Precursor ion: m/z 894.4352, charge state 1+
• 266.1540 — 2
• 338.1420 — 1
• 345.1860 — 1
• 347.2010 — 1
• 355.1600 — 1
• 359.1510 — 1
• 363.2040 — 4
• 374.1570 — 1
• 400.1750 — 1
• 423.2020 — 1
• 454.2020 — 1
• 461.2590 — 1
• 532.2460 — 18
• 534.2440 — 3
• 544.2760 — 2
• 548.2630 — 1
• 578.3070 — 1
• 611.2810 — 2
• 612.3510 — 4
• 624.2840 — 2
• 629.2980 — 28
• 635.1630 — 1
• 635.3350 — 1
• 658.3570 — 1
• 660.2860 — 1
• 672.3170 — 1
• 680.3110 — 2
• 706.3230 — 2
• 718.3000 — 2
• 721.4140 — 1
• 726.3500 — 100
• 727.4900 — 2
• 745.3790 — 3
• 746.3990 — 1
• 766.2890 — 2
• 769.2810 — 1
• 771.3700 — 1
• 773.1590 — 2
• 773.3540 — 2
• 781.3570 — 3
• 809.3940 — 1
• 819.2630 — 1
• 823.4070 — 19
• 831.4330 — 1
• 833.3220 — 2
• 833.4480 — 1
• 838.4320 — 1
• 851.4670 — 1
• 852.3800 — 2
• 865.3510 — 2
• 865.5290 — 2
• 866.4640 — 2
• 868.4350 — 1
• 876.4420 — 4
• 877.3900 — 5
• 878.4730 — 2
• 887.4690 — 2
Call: APPPPPTSM, 0.99
Modifications: none
Elemental formula: C40H63N9O12S
Monoisotopic mass: 893.4317 Da
Precursor mass error: -4.2 ppm
Explained intensity: 71%
Observed mass: 893.428 Da
What each peak is: y(7) at 726.3500; y(6) at 629.2980; y(8) at 823.4070; y(5) at 532.2460; b(4) at 363.2040; precursor-H2O at 876.4420; b(8) at 745.3790; y(6)-H2O at 611.2810; b(3) at 266.1540; b(7) at 658.3570; y(3) at 338.1420

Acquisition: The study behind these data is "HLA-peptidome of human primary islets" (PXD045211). The sample is from Homo sapiens. Sample conditions: material: pancreatic islets; clinical group: non-diabetic donor; treatment: none (untreated); extract: HLA class I-bound peptides (W6/32 immunoprecipitation). Undigested sample; no protease applied. Recorded on timsTOF SCP.